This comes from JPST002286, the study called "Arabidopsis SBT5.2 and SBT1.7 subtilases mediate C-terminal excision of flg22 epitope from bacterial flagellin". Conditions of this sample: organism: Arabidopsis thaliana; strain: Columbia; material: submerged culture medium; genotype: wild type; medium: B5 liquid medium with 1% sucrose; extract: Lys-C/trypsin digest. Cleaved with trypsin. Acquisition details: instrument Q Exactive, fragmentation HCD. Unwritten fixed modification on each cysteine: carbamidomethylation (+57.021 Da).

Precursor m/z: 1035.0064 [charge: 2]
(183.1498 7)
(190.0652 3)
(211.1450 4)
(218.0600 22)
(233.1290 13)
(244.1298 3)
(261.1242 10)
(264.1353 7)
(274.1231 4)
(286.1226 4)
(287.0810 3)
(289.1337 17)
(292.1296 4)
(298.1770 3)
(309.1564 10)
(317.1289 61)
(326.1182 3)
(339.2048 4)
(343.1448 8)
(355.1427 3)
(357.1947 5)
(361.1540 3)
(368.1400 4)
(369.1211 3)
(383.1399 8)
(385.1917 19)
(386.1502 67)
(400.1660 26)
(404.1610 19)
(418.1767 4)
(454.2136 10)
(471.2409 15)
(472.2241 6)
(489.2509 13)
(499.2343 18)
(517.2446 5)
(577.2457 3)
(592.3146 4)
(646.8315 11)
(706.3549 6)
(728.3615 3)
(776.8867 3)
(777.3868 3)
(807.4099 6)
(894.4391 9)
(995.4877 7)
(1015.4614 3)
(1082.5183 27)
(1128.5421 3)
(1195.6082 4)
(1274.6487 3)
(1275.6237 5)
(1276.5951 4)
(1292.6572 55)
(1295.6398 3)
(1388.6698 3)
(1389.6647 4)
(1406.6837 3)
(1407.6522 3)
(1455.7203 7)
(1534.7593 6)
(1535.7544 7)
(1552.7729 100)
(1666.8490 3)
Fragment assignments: 592.3146: y5; 706.3549: y6; 807.4099: y7; 894.4391: y8; 995.4877: y9; 1082.5183: y10; 1195.6082: y11; 1292.6572: y12; 646.8315: y12^2; 1455.7203: y13; 728.3615: y13^2; 1552.7729: y14; 776.8867: y14^2; 218.0600: b2; 317.1289: b3; 404.1610: b4; 517.2446: b5; 1274.6487: y12-H2O; 1275.6237: y12-NH3; 1534.7593: y14-H2O; 1535.7544: y14-NH3; 386.1502: b4-H2O; 499.2343: b5-H2O; 190.0652: a2; 289.1337: a3; 489.2509: a5; 183.1498: internal IP-CO; 211.1450: internal IP; 233.1290: internal PY-CO; 244.1298: internal GVS; 261.1242: internal PY; 298.1770: internal SIP; 777.3868: y14^2 isotope
Interpretation: CGVSIPYPISTSTNCATIK
Probability correct: 99%
Chemical formula: C88H145N23O30S2; Theoretical neutral mass: 2067.9969 Da; Source protein: Non-specific lipid-transfer protein 4 (LTP4, Q9LLR6); Protein positions: 94-112; Measured neutral mass: 2067.998 Da; Stretches of unproven order: C1-G2, C15-K19